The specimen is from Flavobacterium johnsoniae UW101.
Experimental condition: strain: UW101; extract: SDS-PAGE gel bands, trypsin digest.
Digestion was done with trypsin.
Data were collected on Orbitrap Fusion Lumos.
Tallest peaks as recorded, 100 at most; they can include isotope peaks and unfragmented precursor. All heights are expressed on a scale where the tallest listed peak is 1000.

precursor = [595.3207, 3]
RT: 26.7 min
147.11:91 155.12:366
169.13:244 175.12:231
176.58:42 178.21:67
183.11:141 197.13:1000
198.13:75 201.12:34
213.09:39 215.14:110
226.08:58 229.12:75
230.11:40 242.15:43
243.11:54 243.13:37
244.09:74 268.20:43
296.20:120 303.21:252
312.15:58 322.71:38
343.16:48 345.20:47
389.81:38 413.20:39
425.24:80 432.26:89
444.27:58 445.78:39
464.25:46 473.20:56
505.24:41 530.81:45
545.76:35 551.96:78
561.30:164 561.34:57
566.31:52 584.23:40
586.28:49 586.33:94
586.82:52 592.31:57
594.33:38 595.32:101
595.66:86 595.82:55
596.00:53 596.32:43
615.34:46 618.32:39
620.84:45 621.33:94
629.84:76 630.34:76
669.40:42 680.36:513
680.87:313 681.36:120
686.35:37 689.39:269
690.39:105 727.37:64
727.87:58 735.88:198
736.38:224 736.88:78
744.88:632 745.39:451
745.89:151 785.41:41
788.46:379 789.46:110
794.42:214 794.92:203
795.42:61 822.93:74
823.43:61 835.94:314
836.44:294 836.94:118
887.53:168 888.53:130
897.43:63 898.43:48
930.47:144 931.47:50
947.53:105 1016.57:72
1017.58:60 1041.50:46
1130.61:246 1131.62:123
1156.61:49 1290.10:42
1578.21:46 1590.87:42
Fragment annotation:
y1 +R: 175.12
y2 +K: 303.21
y3 +E: 432.26
y4 +E: 561.30
y5 +K: 689.39
y5 2+: 345.20
y6 +V: 788.46
y7 +V: 887.53
y7 2+: 444.27
y8 +E: 1016.57
y9 +N: 1130.61
y10 2+ +Q: 629.84
y11 2+ +T: 680.36
y12 2+ +E: 744.88
y13 2+ +V: 794.42
y14 2+ +G: 822.93
b2 +[Delta:H(2)C(2)]-IG: 197.13
b3 +V: 296.20
b4 +E: 425.24
b8: 897.43
y10-H2O 2+: 620.84
y10-NH3 2+: 621.33
y12-H2O 2+: 735.88
y12-NH3 2+: 736.38
y13-H2O 2+: 785.41
a2: 169.13
a3: 268.20
p 3+: 595.32
VE-CO internal: 201.12
NE-H2O internal: 226.08
VE internal: 229.12
TQ internal: 230.11
QN internal: 243.11
NE internal: 244.09
NEV internal: 343.16
ETQN internal: 473.20
b2 iso1: 198.13
p 3+ iso1: 595.66
p 3+ iso2: 596.00
y10 2+ iso1: 630.34
y11 2+ iso1: 680.87
y11 2+ iso2: 681.36
y5 iso1: 690.39
y12-NH3 2+ iso1: 736.88
y12 2+ iso1: 745.39
y12 2+ iso2: 745.89
y6 iso1: 789.46
y13 2+ iso1: 794.92
y14 2+ iso1: 823.43
y7 iso1: 888.53
b8 iso1: 898.43
y8 iso1: 1017.58
y9 iso1: 1131.62
Peptide: [Delta:H(2)C(2)]-IGVETQNEVVKEEKR - probable
Modifications: an acetaldehyde adduct on the N-terminus
Calculated mass: 1782.9476 Da
Mass error: -4.1 ppm
Intensity explained: 70%
Bond coverage: 14 of 14
Protein match: Peptidase subfamily M16B-like protein (Fjoh_1544, A5FJP4)
Species: Flavobacterium johnsoniae
Order not fixed by the main ion series: none